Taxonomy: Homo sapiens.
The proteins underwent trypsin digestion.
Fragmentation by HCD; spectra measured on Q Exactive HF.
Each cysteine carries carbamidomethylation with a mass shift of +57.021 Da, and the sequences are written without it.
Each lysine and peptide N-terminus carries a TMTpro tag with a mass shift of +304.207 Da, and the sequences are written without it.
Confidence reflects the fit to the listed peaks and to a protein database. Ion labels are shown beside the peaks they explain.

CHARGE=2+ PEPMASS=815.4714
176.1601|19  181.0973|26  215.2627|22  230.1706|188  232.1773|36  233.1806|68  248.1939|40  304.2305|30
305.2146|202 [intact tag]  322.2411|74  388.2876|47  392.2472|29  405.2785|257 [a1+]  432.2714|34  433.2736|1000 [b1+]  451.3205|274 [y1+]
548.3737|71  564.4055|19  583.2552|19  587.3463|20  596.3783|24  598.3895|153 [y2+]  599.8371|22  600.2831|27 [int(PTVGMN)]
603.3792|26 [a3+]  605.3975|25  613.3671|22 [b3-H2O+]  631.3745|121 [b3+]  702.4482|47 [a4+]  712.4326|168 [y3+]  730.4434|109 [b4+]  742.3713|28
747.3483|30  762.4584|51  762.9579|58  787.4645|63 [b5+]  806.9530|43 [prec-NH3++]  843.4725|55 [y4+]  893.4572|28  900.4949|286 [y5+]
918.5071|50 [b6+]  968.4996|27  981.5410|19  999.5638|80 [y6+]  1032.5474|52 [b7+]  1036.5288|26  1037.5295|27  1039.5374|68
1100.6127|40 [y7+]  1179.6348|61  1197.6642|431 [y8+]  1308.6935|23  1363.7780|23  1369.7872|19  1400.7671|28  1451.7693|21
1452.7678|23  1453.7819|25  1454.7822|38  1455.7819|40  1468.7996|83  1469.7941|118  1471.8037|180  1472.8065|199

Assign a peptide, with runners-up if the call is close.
{"QPTVGMNFK": "99%"}

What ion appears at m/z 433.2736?
The signal at m/z 433.2736 corresponds to b1+, namely the first residue (Q), charge 1+.

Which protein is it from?
Small ribosomal subunit protein eS17 (RPS17, P08708), residues 121 to 129.

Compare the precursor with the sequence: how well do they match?
The calculated m/z is 815.4675, so the error is +4.7 ppm.